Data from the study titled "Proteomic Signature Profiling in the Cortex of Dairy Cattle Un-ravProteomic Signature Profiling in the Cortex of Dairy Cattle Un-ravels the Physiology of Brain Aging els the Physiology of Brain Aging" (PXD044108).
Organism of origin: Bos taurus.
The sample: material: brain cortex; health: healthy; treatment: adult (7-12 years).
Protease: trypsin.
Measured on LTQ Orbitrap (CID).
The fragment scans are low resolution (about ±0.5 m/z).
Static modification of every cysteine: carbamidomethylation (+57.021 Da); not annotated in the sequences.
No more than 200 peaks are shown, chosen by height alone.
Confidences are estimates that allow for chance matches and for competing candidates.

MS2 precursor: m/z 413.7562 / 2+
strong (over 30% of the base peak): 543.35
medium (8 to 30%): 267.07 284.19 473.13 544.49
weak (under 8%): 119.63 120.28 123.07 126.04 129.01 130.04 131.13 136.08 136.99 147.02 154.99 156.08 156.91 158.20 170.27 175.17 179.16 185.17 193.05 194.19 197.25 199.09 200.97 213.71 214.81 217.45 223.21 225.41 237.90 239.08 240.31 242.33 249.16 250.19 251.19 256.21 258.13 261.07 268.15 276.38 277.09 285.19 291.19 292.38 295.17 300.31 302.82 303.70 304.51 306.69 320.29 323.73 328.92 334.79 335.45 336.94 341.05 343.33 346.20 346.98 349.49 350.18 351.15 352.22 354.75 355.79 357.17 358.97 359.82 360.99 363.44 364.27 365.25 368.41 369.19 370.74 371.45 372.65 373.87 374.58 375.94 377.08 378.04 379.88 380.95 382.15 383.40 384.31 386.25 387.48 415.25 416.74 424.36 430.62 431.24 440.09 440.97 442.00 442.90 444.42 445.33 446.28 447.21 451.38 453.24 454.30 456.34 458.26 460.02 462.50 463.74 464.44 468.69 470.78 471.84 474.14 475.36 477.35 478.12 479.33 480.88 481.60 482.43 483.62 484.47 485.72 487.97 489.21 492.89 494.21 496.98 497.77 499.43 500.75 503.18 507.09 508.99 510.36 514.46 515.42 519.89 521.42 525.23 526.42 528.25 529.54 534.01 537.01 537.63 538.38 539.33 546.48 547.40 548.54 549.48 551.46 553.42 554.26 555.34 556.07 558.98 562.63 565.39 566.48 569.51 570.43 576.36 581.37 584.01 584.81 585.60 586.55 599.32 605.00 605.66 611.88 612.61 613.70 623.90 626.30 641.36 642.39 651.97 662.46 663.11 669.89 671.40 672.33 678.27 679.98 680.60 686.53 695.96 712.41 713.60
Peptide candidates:
1. [Acetyl]-IKADPLK (0.30)
2. [Acetyl]-LKADPLK (0.30)
3. IK[Acetyl]ADPLK (0.05)
4. something unlisted (0.35)
Identified fragments, assuming the first: 267.07 = b2-NH3, 284.19 = b2, 525.23 = y5-H2O, 526.42 = y5-H2O iso1, 543.35 = y5, 544.49 = y5 iso1